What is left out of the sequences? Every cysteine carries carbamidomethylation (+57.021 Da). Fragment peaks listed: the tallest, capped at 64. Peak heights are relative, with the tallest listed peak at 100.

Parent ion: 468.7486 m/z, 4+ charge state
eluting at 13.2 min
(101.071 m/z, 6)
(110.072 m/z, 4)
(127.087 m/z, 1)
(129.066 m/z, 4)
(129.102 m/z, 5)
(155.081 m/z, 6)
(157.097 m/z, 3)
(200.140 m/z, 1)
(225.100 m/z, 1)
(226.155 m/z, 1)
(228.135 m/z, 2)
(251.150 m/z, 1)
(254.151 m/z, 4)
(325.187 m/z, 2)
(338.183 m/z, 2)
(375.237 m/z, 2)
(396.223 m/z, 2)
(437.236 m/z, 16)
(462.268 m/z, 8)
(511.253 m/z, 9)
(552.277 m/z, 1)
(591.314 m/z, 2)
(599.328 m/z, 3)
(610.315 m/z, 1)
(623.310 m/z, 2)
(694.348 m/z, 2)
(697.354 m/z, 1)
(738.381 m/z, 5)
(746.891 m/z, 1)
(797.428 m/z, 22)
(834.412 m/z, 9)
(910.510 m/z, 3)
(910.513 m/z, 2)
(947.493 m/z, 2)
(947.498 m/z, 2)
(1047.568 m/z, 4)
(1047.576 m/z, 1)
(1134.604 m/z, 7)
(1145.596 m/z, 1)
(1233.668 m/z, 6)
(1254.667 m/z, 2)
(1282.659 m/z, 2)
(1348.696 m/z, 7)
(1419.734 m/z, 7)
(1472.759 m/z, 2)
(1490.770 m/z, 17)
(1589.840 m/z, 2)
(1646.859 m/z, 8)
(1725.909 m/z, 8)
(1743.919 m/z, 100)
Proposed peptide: GAPGVAADVSHIPTHSTVR [high]
Elemental formula: C80H130N26O26; Calculated mass: 1870.9650 Da; Matched intensity: 84%; Measured neutral mass: 1870.965 Da; Order not shown by the fragments: G1-A2, P13-T14, T17-R19
Marked peaks: [(375.237, "y(3)"), (462.268, "y(4)"), (599.328, "y(5)"), (797.428, "y(7)"), (910.510, "y(8)"), (1047.568, "y(9)"), (1134.604, "y(10)"), (1233.668, "y(11)"), (1348.696, "y(12)"), (1419.734, "y(13)"), (1490.770, "y(14)"), (1589.840, "y(15)"), (1646.859, "y(16)"), (1743.919, "y(17)"), (129.066, "b(2)"), (738.381, "b(9)"), (1472.759, "y(14)-H2O"), (1725.909, "y(17)-H2O"), (101.071, "a(2)"), (127.087, "PG-CO internal"), (129.102, "GV-CO internal"), (155.081, "PG internal"), (157.097, "GV internal"), (225.100, "SH internal"), (228.135, "GVA internal"), (251.150, "HI internal"), (254.151, "PGV internal"), (325.187, "APGV internal"), (338.183, "SHI internal"), (396.223, "PGVAA internal"), (511.253, "PGVAAD internal"), (110.072, "immonium H")]

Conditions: The sample: organism: Schwanniomyces etchellsii; strain: CECT 11406; material: yeast cells. Protein digestion was performed with trypsin. The peptides were measured on TripleTOF 6600+.